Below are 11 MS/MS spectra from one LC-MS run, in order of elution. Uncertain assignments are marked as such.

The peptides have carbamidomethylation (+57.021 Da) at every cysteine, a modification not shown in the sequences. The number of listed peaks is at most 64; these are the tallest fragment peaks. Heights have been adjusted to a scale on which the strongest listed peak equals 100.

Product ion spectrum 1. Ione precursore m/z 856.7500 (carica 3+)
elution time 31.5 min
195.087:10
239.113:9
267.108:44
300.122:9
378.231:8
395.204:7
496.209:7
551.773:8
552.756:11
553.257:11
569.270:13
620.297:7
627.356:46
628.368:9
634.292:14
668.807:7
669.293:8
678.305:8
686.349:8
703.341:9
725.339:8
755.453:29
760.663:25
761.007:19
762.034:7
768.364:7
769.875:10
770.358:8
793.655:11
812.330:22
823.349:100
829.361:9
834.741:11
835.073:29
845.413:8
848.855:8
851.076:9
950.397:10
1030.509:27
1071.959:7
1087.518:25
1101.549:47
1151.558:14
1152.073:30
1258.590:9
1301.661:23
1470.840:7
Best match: HEKHESENLYSIACDKPQQVR, 90%
Precursor neutral mass: 2567.228 Da
Fragment annotation:
ion	m/z
y5	627.356
y6	755.453
y6²⁺	378.231
y8	1030.509
y9	1101.549
y11	1301.661
y18²⁺	1087.518
y19²⁺	1151.558
b2	267.108
b3	395.204
b8²⁺	496.209
b9²⁺	552.756
b10²⁺	634.292
b11-H2O²⁺	668.807
b11-NH3²⁺	669.293
b12-H2O²⁺	725.339
a2	239.113
precursor-NH3³⁺	851.076
b9²⁺ iso1	553.257

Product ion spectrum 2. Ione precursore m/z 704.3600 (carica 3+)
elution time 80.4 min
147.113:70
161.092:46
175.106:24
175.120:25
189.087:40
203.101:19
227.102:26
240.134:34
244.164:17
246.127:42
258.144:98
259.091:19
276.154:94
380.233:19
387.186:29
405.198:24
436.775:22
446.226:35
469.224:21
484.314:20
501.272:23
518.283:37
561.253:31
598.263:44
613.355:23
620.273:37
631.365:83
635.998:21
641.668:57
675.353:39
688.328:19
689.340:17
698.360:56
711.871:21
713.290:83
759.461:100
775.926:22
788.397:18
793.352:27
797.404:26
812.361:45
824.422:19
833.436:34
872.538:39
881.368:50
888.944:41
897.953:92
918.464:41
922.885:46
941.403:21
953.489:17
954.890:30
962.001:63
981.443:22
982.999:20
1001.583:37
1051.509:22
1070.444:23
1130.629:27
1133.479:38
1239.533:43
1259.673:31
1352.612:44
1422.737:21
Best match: STKEDKYEEEIKLLEEK, 99%
Precursor neutral mass: 2110.058 Da
Fragment annotation:
ion	m/z
y1	147.113
y2	276.154
y3	405.198
y3²⁺	203.101
y4	518.283
y5	631.365
y6	759.461
y6²⁺	380.233
y7	872.538
y7²⁺	436.775
y8	1001.583
y9	1130.629
y10	1259.673
y11	1422.737
y11²⁺	711.871
y12²⁺	775.926
y13²⁺	833.436
y14²⁺	897.953
y15²⁺	962.001
y15³⁺	641.668
y16³⁺	675.353
b2	189.087
b4	446.226
b5	561.253
b6	689.340
b8	981.443
b10	1239.533
b10²⁺	620.273
b11	1352.612
b13²⁺	797.404
b15²⁺	918.464
b16²⁺	982.999
y2-H2O	258.144
y3-H2O	387.186
y5-H2O	613.355
y13-H2O²⁺	824.422
y14-H2O²⁺	888.944
y15-NH3²⁺	953.489
b13-H2O²⁺	788.397
a2	161.092
precursor-H2O³⁺	698.360
int(EE)	259.091
int(EIKL)	484.314

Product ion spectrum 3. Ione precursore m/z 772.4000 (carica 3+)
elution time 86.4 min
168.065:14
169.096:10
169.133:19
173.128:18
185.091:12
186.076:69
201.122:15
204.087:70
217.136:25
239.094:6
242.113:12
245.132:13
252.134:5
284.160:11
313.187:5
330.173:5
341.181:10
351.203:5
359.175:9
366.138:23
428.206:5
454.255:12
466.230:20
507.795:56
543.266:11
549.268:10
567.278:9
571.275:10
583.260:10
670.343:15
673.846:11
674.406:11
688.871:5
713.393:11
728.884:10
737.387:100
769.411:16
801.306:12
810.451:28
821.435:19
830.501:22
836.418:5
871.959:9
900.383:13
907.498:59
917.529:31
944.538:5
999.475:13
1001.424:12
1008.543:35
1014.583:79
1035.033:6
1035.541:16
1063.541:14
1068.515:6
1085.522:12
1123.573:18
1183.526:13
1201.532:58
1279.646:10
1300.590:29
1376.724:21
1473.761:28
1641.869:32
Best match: [+42.0106]-FGPSAATPAPPGVDTPPPSRPEK, 90%
Precursor neutral mass: 2314.178 Da
Fragment annotation:
ion	m/z
y6	713.393
y7	810.451
y8	907.498
y8²⁺	454.255
y9	1008.543
y10	1123.573
y12	1279.646
y13	1376.724
y13²⁺	688.871
y14	1473.761
y14²⁺	737.387
y16	1641.869
y16²⁺	821.435
y17²⁺	871.959
y21²⁺	1035.033
y22²⁺	1063.541
y14-NH3²⁺	728.884
int(GPS)	242.113
int(PPG)	252.134
int(AATP)	341.181
int(PPGV)	351.203
int(PPGVD)	466.230
int(PPGVDT)	567.278

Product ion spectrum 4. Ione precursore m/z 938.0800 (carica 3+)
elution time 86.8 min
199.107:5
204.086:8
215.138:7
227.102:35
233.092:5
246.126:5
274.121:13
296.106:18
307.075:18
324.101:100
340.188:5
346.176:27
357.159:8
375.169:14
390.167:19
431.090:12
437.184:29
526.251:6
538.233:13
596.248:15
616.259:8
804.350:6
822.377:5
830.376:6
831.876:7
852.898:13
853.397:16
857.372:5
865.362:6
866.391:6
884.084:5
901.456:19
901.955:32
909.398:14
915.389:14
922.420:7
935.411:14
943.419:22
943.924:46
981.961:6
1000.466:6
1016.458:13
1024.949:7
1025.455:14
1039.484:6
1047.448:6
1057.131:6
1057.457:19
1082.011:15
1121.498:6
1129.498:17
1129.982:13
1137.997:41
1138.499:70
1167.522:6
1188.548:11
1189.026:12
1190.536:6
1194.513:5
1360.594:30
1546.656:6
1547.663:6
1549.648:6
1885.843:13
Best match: YCLTPEYPELGEPAHNHHAHNYY, 90%
Precursor neutral mass: 2811.218 Da
Fragment annotation:
ion	m/z
y4	596.248
y6	804.350
y11	1360.594
y13	1546.656
y14²⁺	830.376
y16	1885.843
y16²⁺	943.419
y17²⁺	1024.949
y19²⁺	1137.997
b2	324.101
b3	437.184
b4	538.233
y17-NH3²⁺	1016.458
y19-NH3²⁺	1129.498
b7-H2O	909.398
a2	296.106
int(PEL)	340.188
int(CLT-H2O)	357.159
int(CLT)	375.169
int(PEY)	390.167
int(PELGE)	526.251
int(PEYPE)	616.259
y16²⁺ iso1	943.924
y17²⁺ iso1	1025.455
y19²⁺ iso1	1138.499
y13 iso1	1547.663

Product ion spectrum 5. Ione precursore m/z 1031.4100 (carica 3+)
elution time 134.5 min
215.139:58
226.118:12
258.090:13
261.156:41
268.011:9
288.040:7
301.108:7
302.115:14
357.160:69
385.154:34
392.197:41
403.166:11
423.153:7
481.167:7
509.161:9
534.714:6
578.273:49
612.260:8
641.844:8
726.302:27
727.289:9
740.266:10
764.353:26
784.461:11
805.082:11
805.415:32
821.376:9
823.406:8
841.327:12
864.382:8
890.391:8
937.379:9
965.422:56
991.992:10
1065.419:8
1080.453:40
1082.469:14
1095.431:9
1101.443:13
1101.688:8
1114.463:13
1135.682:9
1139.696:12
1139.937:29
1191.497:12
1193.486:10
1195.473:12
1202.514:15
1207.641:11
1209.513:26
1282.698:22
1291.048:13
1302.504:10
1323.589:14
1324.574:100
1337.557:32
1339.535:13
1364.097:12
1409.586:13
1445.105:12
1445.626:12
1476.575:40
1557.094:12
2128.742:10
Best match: STWDNDNDKFEGNCAEQDGSGWWMNK as its M+1 isotope, 45% or STWDNDNDKFEGNCAEQ[+0.9840]DGSGWWMNK, 20% or STWDNDNDKFEGN[+0.9840]CAEQDGSGWWMNK, 15% or STWDN[+0.9840]DNDKFEGNCAEQDGSGWWMNK, 5%
Precursor neutral mass: 3091.208 Da (M+1 peak)
Fragment annotation (best match):
ion	m/z
y2	261.156
y3	392.197
y4	578.273
y5	764.353
y6	821.376
y8	965.422
y9	1080.453
y11	1337.557
b10²⁺	612.260
b12	1409.586
y7-H2O	890.391
y10-NH3	1191.497
b3-H2O	357.160

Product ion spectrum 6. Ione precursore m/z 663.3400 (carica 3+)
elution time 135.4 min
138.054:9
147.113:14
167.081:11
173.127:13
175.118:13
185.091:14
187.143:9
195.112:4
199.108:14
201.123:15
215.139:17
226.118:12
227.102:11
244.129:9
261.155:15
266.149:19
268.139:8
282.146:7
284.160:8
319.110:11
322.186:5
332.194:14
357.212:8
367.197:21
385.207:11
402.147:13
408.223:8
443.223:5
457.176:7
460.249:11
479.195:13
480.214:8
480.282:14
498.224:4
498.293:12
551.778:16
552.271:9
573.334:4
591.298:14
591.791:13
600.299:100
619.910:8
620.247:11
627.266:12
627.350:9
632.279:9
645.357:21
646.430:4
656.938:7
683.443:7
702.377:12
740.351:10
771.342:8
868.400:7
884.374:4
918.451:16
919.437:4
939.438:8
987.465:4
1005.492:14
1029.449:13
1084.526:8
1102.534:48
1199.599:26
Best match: [+43.0058]-TPSVTLFPPSSEELQANK, 99%
Precursor neutral mass: 1986.998 Da
Fragment annotation:
ion	m/z
y1	147.113
y2	261.155
y3	332.194
y4	460.249
y5	573.334
y6	702.377
y8	918.451
y9	1005.492
y10	1102.534
y10²⁺	551.778
y11	1199.599
y11²⁺	600.299
y2-NH3	244.129
y4-NH3	443.223
y9-H2O	987.465
y10-H2O	1084.526
y11-H2O²⁺	591.298
y11-NH3²⁺	591.791
int(PS-H2O)	167.081
int(VT-CO)	173.127
int(PS)	185.091
int(TL-CO)	187.143
int(PP)	195.112
int(VT)	201.123
int(TL)	215.139
int(PSV-H2O)	266.149
int(PPS)	282.146
int(PSV)	284.160
int(PSVT)	385.207
int(PSVTL)	498.293
int(PSVTLF)	645.357

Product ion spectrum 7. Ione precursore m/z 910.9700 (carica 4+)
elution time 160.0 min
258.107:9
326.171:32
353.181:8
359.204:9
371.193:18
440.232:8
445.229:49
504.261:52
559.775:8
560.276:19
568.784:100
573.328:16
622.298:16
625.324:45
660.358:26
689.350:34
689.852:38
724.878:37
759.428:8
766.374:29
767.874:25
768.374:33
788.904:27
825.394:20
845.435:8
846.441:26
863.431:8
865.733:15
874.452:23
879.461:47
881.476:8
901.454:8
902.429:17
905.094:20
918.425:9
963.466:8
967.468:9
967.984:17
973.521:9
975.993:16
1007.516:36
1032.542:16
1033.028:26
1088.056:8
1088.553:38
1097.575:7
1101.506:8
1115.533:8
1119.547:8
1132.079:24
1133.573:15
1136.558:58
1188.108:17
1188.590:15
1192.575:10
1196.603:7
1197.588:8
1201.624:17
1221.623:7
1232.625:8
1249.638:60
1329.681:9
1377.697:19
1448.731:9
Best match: KLHEEEIQELQAQIQEQHVQIDVDVSKPDLT as its M+1 isotope, 90%
Precursor neutral mass: 3639.851 Da (M+1 peak)
Fragment annotation:
ion	m/z
y4	445.229
y5	573.328
y6	660.358
y7	759.428
y8	874.452
y9	973.521
y10	1088.553
y11	1201.624
y12	1329.681
y17²⁺	975.993
y18²⁺	1032.542
y20²⁺	1132.079
y29³⁺	1133.573
b6	766.374
b7	879.461
b7²⁺	440.232
b8	1007.516
b8²⁺	504.261
b9	1136.558
b9²⁺	568.784
b10	1249.638
b10²⁺	625.324
b11	1377.697
b11²⁺	689.350
b12	1448.731
b12²⁺	724.878
b13²⁺	788.904
b14²⁺	845.435
y17-NH3²⁺	967.468
y19-NH3²⁺	1088.056
b9-NH3	1119.547
b9-H2O²⁺	559.775
b9-NH3²⁺	560.276
b10-NH3	1232.625
int(QE)	258.107
int(PDL)	326.171
int(EIQ-H2O)	353.181
int(EIQ)	371.193
b11²⁺ iso1	689.852

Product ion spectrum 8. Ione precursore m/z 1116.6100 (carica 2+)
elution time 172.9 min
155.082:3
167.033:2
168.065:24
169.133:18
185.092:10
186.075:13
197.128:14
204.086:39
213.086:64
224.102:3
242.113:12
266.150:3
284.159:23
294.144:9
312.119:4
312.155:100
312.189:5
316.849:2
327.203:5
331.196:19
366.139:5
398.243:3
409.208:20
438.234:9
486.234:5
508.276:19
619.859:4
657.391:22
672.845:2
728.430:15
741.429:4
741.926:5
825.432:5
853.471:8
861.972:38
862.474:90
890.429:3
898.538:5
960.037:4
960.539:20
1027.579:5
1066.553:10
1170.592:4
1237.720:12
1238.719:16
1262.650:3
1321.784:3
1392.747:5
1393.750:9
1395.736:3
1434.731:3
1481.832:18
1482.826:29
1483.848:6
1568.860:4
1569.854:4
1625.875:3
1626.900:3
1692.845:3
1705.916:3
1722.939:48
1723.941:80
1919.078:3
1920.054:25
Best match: [+42.0106]-DGVPVPGSPFPLEAVAPTKPSK, 90%
Precursor neutral mass: 2231.205 Da
Fragment annotation:
ion	m/z
y3	331.196
y6	657.391
y7	728.430
y9	898.538
y10	1027.579
y12	1237.720
y14	1481.832
y14²⁺	741.429
y15	1568.860
y16	1625.875
y17	1722.939
y17²⁺	861.972
y19	1919.078
y19²⁺	960.037
y17-NH3	1705.916
y17-NH3²⁺	853.471
int(PGS-H2O)	224.102
int(PGS)	242.113
int(PTK)	327.203
int(PVPGS)	438.234
int(PGSPF)	486.234
y14²⁺ iso1	741.926
y12 iso1	1238.719
y14 iso1	1482.826
y15 iso1	1569.854
y17 iso1	1723.941

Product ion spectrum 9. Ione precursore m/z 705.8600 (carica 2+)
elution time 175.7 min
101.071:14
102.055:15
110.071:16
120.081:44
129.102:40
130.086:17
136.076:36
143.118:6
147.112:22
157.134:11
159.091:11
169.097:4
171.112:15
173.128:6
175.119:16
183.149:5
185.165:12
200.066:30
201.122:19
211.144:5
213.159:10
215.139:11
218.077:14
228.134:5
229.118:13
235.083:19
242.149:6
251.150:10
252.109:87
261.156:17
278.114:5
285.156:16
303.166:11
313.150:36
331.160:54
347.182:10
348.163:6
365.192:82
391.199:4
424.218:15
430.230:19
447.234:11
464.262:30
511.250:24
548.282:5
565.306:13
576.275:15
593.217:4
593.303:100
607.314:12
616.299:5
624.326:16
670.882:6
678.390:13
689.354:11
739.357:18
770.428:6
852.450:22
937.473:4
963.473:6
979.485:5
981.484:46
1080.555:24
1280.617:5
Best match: [+43.0058]-SSLVELDLSYNK, 99%
Precursor neutral mass: 1409.705 Da
Fragment annotation:
ion	m/z
y1	147.112
y2	261.156
y3	424.218
y4	511.250
y5	624.326
y6	739.357
y7	852.450
y8	981.484
y9	1080.555
b2	218.077
b3	331.160
b4	430.230
y1-H2O	129.102
y1-NH3	130.086
y5-NH3	607.314
y8-H2O	963.473
b2-H2O	200.066
b3-H2O	313.150
a3	303.166
E immonium	102.055
Y immonium	136.076

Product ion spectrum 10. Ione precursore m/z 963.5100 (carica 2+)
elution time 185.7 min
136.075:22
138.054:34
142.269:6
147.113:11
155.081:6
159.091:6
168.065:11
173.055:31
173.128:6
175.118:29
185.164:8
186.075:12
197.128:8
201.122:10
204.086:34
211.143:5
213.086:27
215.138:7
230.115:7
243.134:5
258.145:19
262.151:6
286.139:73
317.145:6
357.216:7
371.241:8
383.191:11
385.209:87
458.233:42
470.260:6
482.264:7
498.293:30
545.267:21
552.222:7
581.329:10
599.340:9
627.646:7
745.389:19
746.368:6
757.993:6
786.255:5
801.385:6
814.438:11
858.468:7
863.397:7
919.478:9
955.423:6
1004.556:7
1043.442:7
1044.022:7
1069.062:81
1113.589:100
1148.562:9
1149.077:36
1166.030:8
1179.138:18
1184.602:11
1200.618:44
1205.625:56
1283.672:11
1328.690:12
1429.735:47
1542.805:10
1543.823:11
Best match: [+42.0106]-EIVLTQSPGTLSLSPGER, 99%
Precursor neutral mass: 1925.005 Da
Fragment annotation:
ion	m/z
y1	175.118
y4	458.233
y5	545.267
y7	745.389
y8	858.468
y11	1113.589
y12	1200.618
y13	1328.690
y14	1429.735
y15	1542.805
int(TQS)	317.145
int(SLSP)	385.209

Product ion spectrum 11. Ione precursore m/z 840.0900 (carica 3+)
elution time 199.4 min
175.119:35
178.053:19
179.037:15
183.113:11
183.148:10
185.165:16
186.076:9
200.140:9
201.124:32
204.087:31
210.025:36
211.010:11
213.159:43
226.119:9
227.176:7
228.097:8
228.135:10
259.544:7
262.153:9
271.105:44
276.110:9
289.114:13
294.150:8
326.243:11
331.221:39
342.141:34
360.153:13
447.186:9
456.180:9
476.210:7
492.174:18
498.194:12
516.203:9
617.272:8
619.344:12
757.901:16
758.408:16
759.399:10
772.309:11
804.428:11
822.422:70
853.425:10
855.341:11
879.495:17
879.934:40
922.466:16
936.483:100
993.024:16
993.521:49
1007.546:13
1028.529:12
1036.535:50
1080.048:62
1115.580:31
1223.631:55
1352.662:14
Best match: [+43.0058]-SGTASSIIDEGLGEVGTVNEIDRR, 90%
Precursor neutral mass: 2517.248 Da
Fragment annotation:
ion	m/z
y1	175.119
y2	331.221
y14²⁺	757.901
y15²⁺	822.422
y16²⁺	879.934
y17²⁺	936.483
y18²⁺	993.024
y19²⁺	1036.535
y20²⁺	1080.048
y21²⁺	1115.580
b3	289.114
b4	360.153
b5	447.186
b3-H2O	271.105
b4-H2O	342.141
b6-H2O	516.203
int(SI-H2O)	183.113
int(SI)	201.124
int(II)	227.176
int(GLG)	228.135
y14²⁺ iso1	758.408

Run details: Organism of origin: Homo sapiens. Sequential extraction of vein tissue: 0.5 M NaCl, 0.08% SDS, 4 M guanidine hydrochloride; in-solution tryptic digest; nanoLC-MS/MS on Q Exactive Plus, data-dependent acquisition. Conditions of this sample: material: saphenous vein tissue; clinical group: normal saphenous vein; extract: 4 M guanidine hydrochloride extract. The technique used to fragment the peptides was HCD.